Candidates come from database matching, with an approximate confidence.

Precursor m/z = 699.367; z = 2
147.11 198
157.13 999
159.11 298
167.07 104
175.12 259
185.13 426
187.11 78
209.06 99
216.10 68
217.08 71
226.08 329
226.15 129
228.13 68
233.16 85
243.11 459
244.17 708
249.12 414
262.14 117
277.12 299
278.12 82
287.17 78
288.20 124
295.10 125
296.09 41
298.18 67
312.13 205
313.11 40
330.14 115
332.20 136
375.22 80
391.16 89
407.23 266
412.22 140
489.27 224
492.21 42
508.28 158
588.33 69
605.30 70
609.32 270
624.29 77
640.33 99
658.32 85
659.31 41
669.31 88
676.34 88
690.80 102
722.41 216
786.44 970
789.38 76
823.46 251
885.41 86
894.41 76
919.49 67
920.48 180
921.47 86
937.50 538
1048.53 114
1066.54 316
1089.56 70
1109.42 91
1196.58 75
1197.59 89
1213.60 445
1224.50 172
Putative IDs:
- AIFENTLTTYPK (firm)
Calculated mass: 1396.7238 Da
Protein's organism: Rattus norvegicus
Measured neutral mass: 1396.719 Da
Residues the ladder does not order: A1-I2
Peaks accounted for: 147.11 y_1 | 157.13 a_2 | 185.13 b_2 | 216.10 internal-NT | 226.15 y_2-H2O | 244.17 y_2 | 249.12 internal-FE-CO | 277.12 internal-FE | 332.20 b_3 | 391.16 internal-FEN | 407.23 y_3 | 492.21 internal-FENT | 508.28 y_4 | 609.32 y_5 | 658.32 b_6-H2O | 659.31 b_6-NH3 | 676.34 b_6 | 722.41 y_6 | 823.46 y_7 | 919.49 y_8-H2O | 920.48 y_8-NH3 | 937.50 y_8 | 1048.53 y_9-H2O | 1066.54 y_9 | 1196.58 y_10-NH3 | 1197.59 y_10-NH3 iso1 | 1213.60 y_10

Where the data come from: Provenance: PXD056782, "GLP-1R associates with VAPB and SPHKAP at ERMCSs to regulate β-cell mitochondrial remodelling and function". The sample comes from Rattus norvegicus. Sample details: material: beta cell line (insulinoma cells); extract: anti-FLAG co-immunoprecipitate, on-bead tryptic digest. Digestion: trypsin. The spectra come from Q Exactive, and fragmentation was by HCD.